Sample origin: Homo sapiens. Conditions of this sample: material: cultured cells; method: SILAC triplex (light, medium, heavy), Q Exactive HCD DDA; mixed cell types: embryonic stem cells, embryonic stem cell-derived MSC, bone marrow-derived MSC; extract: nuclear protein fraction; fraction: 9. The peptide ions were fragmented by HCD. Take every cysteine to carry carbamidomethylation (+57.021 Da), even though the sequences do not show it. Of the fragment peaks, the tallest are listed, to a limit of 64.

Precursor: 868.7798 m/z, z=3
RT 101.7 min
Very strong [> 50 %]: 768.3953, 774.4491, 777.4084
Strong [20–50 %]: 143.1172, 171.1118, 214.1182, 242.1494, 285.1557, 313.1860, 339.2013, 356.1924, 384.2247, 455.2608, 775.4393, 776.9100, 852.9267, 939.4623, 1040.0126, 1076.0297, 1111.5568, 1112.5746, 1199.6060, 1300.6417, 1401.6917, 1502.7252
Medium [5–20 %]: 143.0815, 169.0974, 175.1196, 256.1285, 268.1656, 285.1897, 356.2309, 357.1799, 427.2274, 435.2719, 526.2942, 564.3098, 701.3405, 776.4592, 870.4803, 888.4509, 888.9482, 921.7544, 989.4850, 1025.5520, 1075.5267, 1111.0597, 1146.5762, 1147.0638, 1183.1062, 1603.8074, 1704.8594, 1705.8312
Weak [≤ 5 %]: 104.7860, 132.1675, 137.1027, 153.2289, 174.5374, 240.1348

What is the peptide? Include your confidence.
{"AVAAAAATTTATTTTTSSGGHPLEFLR": 0.99}

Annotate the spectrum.
AA internal 143.08
a2 143.12
b2 171.11
y1 175.12
AAA internal 214.12
b3 242.15
AAAA internal 285.16
a4 285.19
b4 313.19
y5²⁺ 339.20
a5 356.23
b5 384.22
y3 435.27
b6 455.26
b7 526.29
y4 564.31
y6 774.45
y16²⁺ 852.93
y17²⁺ 888.45
y17²⁺+i 888.95
y19²⁺ 989.49
y9 1025.55
y20²⁺ 1040.01
y21²⁺ 1075.53
y21²⁺+i 1076.03
y22²⁺ 1111.06
y22²⁺+i 1111.56
y10 1112.57
y23²⁺ 1146.58
y11 1199.61
y12 1300.64
y13 1401.69
y15 1603.81
y16 1704.86

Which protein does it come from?
UV excision repair protein RAD23 homolog B (RAD23B, P54727), residues 254 to 280.

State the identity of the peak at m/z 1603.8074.
The identity of the m/z 1603.8074 peak is y15: the last 15 residues (TTTTSSGGHPLEFLR), charge 1+.

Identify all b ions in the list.
b2, b3, b4, b5, b6 and b7.

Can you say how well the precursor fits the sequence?
Compared with the calculated m/z (868.7803), the error amounts to -0.6 ppm.